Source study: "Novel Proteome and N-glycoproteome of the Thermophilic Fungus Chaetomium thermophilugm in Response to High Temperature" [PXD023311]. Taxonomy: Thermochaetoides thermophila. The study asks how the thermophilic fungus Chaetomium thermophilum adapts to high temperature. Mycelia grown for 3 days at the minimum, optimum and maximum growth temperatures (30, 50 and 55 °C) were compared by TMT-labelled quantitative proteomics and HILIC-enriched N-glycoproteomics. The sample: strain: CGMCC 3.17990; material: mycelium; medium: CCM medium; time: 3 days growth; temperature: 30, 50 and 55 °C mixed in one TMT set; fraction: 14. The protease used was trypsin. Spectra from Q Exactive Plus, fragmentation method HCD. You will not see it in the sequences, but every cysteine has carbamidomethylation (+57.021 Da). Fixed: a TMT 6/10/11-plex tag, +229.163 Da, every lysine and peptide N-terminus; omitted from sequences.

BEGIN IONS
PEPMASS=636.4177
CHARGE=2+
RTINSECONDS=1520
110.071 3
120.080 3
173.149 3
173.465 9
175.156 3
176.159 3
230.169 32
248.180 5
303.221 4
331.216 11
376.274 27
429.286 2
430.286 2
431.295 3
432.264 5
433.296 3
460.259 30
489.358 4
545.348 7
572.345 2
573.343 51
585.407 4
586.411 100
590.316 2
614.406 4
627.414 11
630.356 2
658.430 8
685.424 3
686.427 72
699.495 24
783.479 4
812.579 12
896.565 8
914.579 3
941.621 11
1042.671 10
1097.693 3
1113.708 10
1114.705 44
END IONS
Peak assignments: 376.274 (y1 +K), 489.358 (y2 +L), 586.411 (y3 +P), 699.495 (y4 +L), 812.579 (y5 +L), 941.621 (y6 +E), 331.216 (b1 +T), 460.259 (b2 +E), 573.343 (b3 +L), 686.427 (b4 +L), 783.479 (b5 +P), 896.565 (b6 +L), 303.221 (a1), 432.264 (a2), 545.348 (a3), 658.430 (a4), 627.414 (parent-18^2), 230.169 (intact tag)
Top candidate: TELLPLK [99%]
Mods: only the fixed ones
Molecular formula: C54[13C]8H108N10[15N]2O15
Calculated monoisotopic mass: 1270.8266 Da
Precursor mass error: -4.5 ppm
Intensity explained: 76%
Backbone bonds with an ion: 6 of 6
Source protein: Glycerol-3-phosphate O-acyltransferase-like protein (CTHT_0041240, G0SA73)
Location: 239-245
Organism: Chaetomium thermophilum